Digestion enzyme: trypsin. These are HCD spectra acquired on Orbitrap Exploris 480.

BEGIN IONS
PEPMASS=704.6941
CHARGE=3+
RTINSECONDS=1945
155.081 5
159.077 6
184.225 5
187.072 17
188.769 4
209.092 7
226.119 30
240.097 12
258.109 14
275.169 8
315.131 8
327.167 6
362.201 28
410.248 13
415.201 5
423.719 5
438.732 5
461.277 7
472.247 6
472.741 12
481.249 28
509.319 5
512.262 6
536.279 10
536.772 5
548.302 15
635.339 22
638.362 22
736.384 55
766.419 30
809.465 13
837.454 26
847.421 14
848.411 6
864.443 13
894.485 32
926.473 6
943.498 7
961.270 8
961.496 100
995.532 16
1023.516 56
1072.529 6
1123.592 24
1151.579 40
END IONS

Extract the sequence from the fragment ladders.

The neutral mass is 2111.060 Da for the 3+ precursor at m/z 704.6941.

In the y series, reading runs from the C-terminus and begins at water plus a proton (19.018):
y? 275.169: +256.151 = a gap that may be K + Q (this step gives no order)
y? 362.201: +87.032 = S
y? 461.277: +99.076 = V
y? 548.302: +87.025 = S
y? 635.339: +87.037 = S
y? 736.384: +101.045 = T
y? 864.443: +128.059 = Q
y? 961.496: +97.053 = P
Delta (MH+ - last y): 1150.57 = an unresolved gap

Stepping through the b ions from the N-terminus, beginning from a proton (1.007):
b2 155.081: +154.074 = a gap that may be G + P (this step gives no order)
b4 410.248: +255.167 = a gap that may be R + V (this step gives no order)
b5 509.319: +99.071 = V
b6 638.362: +129.043 = E
b7 766.419: +128.057 = Q
b8 837.454: +71.035 = A
b9 894.485: +57.031 = G
b10 1023.516: +129.031 = E
b11 1151.579: +128.063 = Q

These singly charged ions give only part of the sequence: [154.074][255.167]VEQAGEQPQTSSVS[256.151].

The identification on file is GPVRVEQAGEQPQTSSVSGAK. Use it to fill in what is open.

154.074: GP, 154.074 by calculation
255.167: VR, 255.170 by calculation
256.151: GAK, 256.154 by calculation
Its calculated mass is 2111.061 Da, and the precursor gives 2111.060.

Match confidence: almost certain
Ions assigned: 155.081 [b2], 159.077 [internal GE-CO], 187.072 [internal GE], 226.119 [internal QP], 240.097 [internal EQ-H2O], 258.109 [internal EQ], 275.169 [y3], 315.131 [internal GEQ], 327.167 [internal PQT], 362.201 [y4], 410.248 [b4], 423.719 [y9-H2O^2], 438.732 [b9-H2O^2], 461.277 [y5], 472.247 [y10-H2O^2], 472.741 [y10-NH3^2], 481.249 [y10^2], 509.319 [b5], 512.262 [b10^2], 536.279 [y11-H2O^2], 536.772 [y11-NH3^2], 548.302 [y6], 635.339 [y7], 638.362 [b6], 736.384 [y8], 766.419 [b7], 809.465 [a8], 837.454 [b8], 847.421 [y9-NH3], 864.443 [y9], 894.485 [b9], 943.498 [y10-H2O], 961.496 [y10], 1023.516 [b10], 1072.529 [y11-NH3], 1151.579 [b11]